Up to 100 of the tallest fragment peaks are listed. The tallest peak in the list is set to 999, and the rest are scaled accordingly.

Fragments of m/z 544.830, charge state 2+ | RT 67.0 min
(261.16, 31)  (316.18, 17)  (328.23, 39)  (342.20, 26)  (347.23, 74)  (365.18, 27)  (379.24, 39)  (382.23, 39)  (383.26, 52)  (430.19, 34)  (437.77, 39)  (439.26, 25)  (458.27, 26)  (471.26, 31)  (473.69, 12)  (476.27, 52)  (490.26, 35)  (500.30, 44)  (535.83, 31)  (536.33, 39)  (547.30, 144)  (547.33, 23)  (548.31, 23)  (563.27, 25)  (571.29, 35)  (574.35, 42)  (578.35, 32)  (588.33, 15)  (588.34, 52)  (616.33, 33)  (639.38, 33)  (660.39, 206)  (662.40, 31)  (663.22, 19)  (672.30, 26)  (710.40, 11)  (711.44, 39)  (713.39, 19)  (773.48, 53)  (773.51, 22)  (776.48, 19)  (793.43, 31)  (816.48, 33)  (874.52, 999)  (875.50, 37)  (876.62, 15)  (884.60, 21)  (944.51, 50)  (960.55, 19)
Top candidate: TITLLAESLK
Match confidence: 0.99
Runners-up: -
Molecular formula: C49H89N11O16 | Calculated monoisotopic mass: 1087.6489 Da | Matched intensity: 59% | Measured neutral mass: 1087.645 Da | Specificity: one end was not made by the enzyme | Order not fixed by the main ion series: T1-I2, S8-K10
Fragment assignments: y3 347.23 | y8(2+) 437.77 | y4-18 458.27 | y4 476.27 | parent-18(2+) 535.83 | parent-17(2+) 536.33 | y5 547.30 | y6 660.39 | y7 773.48 | y8 874.52

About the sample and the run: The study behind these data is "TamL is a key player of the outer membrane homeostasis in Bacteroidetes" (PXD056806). Source species: Flavobacterium johnsoniae. Sample conditions: medium: CYE medium. Cleavage enzyme: trypsin. Instrument of acquisition: timsTOF Pro.